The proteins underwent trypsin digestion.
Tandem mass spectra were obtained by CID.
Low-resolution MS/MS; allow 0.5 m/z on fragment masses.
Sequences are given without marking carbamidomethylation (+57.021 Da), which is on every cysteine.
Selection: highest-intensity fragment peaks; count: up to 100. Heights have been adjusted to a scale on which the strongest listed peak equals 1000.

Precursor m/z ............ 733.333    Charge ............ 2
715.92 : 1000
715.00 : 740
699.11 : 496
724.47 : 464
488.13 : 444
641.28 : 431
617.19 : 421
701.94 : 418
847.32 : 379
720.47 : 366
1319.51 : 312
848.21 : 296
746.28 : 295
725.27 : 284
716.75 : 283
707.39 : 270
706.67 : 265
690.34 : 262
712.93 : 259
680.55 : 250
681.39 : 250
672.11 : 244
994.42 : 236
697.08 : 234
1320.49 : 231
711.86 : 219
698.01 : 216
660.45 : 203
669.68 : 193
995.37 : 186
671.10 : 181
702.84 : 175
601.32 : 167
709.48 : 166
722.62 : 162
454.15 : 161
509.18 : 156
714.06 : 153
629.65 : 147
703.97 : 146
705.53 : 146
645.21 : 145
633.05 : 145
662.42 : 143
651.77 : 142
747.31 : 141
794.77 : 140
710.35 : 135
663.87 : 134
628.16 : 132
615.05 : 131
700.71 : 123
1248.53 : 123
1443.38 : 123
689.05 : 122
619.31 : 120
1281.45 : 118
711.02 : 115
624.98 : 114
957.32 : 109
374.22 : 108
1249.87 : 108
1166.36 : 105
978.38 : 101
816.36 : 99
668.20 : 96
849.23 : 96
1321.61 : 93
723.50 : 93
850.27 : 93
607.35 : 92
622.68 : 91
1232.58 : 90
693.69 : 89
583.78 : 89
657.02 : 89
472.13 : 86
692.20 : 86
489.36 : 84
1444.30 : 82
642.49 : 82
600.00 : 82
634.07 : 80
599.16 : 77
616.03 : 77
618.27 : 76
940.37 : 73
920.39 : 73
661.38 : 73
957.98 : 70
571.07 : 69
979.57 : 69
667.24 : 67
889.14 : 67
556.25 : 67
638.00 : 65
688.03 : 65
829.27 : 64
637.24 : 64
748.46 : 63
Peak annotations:
  374.22 y3
  488.13 y4
  617.19 y5
  746.28 y6
  847.32 y7
  994.42 y8
  1166.36 y10
  583.78 y10++
  1281.45 y11
  641.28 y11++
  472.13 b5
  619.31 b6
  978.38 b9
  1248.53 b11
  1319.51 b12
  599.16 y5-H2O
  829.27 y7-H2O
  454.15 b5-H2O
  724.47 precursor-H2O++
  618.27 y5 isotope
  747.31 y6 isotope
  979.57 b9 isotope
  995.37 y8 isotope
  1320.49 b12 isotope
Proposed peptides: {"ALDGDFTEENRAQ": 0.99}
Molecular formula: C60H92N18O25 | Monoisotopic mass: 1464.6481 Da | Matched intensity: 27% | Bond coverage: 10 of 12 | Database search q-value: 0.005 | Neutral mass: 1464.651 Da | Peptide ends: one end was not made by the enzyme